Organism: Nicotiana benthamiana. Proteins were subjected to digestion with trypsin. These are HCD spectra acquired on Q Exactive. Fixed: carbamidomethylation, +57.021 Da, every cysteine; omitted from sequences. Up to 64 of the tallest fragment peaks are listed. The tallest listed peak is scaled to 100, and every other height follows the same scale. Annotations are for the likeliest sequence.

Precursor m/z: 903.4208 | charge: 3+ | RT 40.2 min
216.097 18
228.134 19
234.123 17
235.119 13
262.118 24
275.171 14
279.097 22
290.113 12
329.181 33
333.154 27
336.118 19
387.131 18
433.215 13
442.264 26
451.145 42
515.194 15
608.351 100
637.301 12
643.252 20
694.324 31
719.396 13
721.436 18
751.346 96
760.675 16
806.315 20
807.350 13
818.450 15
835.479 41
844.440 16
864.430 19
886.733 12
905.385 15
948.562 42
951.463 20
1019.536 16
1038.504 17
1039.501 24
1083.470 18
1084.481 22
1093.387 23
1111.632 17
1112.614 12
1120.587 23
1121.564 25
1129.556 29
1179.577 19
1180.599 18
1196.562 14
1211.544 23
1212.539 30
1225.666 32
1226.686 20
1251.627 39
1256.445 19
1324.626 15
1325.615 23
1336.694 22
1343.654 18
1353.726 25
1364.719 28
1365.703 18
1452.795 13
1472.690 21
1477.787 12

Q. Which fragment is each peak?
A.
275.171 → y2 +QK
608.351 → y5 +PHV
721.436 → y6 +L
835.479 → y7 +N
948.562 → y8 +L
1111.632 → y9 +Y
1225.666 → y10 +N
1353.726 → y11 +Q
1452.795 → y12 +V
1129.556 → y18^2
336.118 → b3 +N[+0.9840]GY
451.145 → b4 +D
1093.387 → b9
1256.445 → b10 +Y
818.450 → y7-NH3
1336.694 → y11-NH3
387.131 → int PCE
515.194 → int PCEQ
643.252 → int PCEQQ
806.315 → int PCEQQY

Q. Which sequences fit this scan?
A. N[+0.9840]GYDPCEQQYVQNYLNLPHVQK (strong)

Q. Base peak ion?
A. That's y5 at m/z 608.351, in other words the last 5 residues (PHVQK), charge 1+.

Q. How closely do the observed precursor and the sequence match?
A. Error in ppm: +2.5 (calculated m/z 903.4185).

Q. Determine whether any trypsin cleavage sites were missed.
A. Missed sites: 0.